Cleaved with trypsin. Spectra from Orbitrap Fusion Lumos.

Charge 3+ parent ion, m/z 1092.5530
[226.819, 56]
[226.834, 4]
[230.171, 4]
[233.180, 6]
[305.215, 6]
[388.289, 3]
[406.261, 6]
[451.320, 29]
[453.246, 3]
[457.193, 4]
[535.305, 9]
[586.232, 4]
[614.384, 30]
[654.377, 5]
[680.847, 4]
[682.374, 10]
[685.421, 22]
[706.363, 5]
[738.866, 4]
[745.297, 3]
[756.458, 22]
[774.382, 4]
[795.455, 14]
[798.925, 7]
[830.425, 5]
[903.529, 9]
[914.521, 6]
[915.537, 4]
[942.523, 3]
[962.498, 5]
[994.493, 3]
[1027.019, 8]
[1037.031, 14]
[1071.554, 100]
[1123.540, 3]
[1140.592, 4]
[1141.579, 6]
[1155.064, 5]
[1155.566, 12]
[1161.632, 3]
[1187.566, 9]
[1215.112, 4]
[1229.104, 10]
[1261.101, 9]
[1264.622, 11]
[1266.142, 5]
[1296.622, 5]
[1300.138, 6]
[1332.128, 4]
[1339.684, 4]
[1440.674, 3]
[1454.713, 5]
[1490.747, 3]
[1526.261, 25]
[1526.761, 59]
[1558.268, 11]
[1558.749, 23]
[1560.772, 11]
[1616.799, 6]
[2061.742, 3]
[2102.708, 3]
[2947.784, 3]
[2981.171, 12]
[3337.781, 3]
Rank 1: [+304.2071]-TEFLFM[+15.9949]DRDALPTEEEQFAAYK[+304.2071]
Probability: 0.99
Mods: a TMTpro tag on the N-terminus, oxidation on M6 and a TMTpro tag on K22
Error: +0.6 ppm
Cleavages seen: 12 of 21
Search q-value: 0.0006
Residues the ladder does not order: M6-R8, D9-L11, P12-Q17
Fragment ions:
451.320  y1
614.384  y2
685.421  y3
756.458  y4
903.529  y5
1616.799  y11
406.261  b1
535.305  b2
682.374  b3
795.455  b4
942.523  b5
680.847  b8(2+)
830.425  b11(2+)
1071.554  b6-H2O
1140.592  b7-CH4SO
654.377  a3
457.193  internal PTEE
586.232  internal PTEEE
305.215  whole tag